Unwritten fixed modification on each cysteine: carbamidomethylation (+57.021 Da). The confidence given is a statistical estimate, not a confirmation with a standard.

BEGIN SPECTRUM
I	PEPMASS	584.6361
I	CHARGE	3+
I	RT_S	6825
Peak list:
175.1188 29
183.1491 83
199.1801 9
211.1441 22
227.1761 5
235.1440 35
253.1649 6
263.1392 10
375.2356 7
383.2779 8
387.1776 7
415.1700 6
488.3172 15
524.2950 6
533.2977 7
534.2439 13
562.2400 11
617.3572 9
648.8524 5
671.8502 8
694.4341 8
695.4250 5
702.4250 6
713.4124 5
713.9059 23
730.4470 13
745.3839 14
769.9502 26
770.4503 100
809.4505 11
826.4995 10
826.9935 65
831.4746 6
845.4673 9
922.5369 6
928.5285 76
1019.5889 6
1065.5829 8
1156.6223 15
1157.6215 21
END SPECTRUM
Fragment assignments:
175.1188  y1 +R
831.4746  y7
928.5285  y8 +P
1065.5829  y9 +H
533.2977  y9^2+
671.8502  y12^2+ +GGY
745.3839  y13^2+ +F
263.1392  b2 +VY
383.2779  y3-H2O
524.2950  y9-H2O^2+
235.1440  a2
415.1700  internal GGYH
Sequences that fit: {"VYFGGYHPEMGLLLR": 0.99}
Calculated monoisotopic mass: 1750.8865 Da; Intensity explained: 29%; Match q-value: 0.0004; Protein: Leucine/isoleucine/valine transporter subunit, periplasmic-binding component of ABC superfamily (livK1, Q1LKG9); Organism: Cupriavidus metallidurans; Stretches of unproven order: V1-Y2, G4-Y6, E9-L14

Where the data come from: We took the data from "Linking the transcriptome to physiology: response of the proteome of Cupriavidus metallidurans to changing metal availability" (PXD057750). The sample was sourced from Cupriavidus metallidurans CH34. The sample: medium: Tris-buffered mineral salt medium with sodium gluconate. Proteolysis was carried out with trypsin. The spectra come from Orbitrap Exploris 480, and fragmentation was by HCD.